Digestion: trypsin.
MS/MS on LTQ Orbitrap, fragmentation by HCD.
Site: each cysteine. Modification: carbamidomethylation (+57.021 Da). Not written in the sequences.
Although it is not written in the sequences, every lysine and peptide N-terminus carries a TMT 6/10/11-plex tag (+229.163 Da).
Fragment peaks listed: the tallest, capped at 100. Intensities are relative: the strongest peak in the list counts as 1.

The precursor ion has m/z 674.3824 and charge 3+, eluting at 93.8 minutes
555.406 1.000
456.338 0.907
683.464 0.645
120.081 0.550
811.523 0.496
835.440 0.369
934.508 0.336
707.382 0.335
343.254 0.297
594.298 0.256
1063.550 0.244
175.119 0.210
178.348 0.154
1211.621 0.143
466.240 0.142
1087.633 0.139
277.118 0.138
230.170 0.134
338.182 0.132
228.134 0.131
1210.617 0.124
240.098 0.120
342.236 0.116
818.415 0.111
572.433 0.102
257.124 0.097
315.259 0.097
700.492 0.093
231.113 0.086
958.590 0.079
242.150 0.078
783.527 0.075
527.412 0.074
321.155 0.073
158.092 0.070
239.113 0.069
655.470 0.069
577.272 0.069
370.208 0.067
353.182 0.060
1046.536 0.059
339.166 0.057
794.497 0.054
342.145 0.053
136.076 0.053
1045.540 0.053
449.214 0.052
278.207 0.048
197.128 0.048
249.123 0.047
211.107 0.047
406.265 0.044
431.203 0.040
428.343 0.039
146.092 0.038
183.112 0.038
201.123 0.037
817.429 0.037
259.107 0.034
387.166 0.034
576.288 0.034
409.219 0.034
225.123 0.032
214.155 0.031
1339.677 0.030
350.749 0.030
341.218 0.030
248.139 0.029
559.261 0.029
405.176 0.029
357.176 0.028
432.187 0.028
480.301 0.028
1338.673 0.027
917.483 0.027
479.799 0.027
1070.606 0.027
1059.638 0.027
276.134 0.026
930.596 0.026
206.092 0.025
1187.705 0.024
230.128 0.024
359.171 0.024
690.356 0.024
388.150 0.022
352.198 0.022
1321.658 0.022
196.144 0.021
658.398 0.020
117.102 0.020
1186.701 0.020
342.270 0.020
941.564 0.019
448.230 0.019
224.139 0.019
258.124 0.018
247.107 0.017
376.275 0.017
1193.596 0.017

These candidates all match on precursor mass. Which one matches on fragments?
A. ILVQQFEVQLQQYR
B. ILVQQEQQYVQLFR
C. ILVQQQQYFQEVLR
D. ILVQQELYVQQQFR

A, ILVQQFEVQLQQYR.

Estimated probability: 99%
Peak identities:
| m/z | ion |
|---|---|
| 175.119 | y1 |
| 338.182 | y2 |
| 466.240 | y3 |
| 594.298 | y4 |
| 707.382 | y5 |
| 835.440 | y6 |
| 934.508 | y7 |
| 1063.550 | y8 |
| 1210.617 | y9 |
| 1338.673 | y10 |
| 343.254 | b1 |
| 456.338 | b2 |
| 555.406 | b3 |
| 683.464 | b4 |
| 811.523 | b5 |
| 958.590 | b6 |
| 1087.633 | b7 |
| 1186.701 | b8 |
| 158.092 | y1-17 |
| 321.155 | y2-17 |
| 448.230 | y3-18 |
| 449.214 | y3-17 |
| 576.288 | y4-18 |
| 577.272 | y4-17 |
| 690.356 | y5-17 |
| 818.415 | y6-17 |
| 917.483 | y7-17 |
| 1045.540 | y8-18 |
| 1193.596 | y9-17 |
| 1321.658 | y10-17 |
| 794.497 | b5-17 |
| 941.564 | b6-17 |
| 1070.606 | b7-17 |
| 315.259 | a1 |
| 428.343 | a2 |
| 527.412 | a3 |
| 655.470 | a4 |
| 783.527 | a5 |
| 930.596 | a6 |
| 1059.638 | a7 |
| 214.155 | internal QL-28 |
| 228.134 | internal VQ |
| 242.150 | internal QL |
| 248.139 | internal QF-28 |
| 249.123 | internal FE-28 |
| 257.124 | internal QQ |
| 259.107 | internal FE-18 |
| 276.134 | internal QF |
| 277.118 | internal FE |
| 339.166 | internal EVQ-18 |
| 341.218 | internal LVQ |
| 357.176 | internal EVQ |
| 370.208 | internal QLQ |
| 387.166 | internal QFE-18 |
| 405.176 | internal QFE |
| 120.081 | imm. F |
| 136.076 | imm. Y |
| 230.170 | cleaved tag |
| 1046.536 | y8-18 M+1 |
| 1187.705 | b8 M+1 |
| 1211.621 | y9 M+1 |
| 1339.677 | y10 M+1 |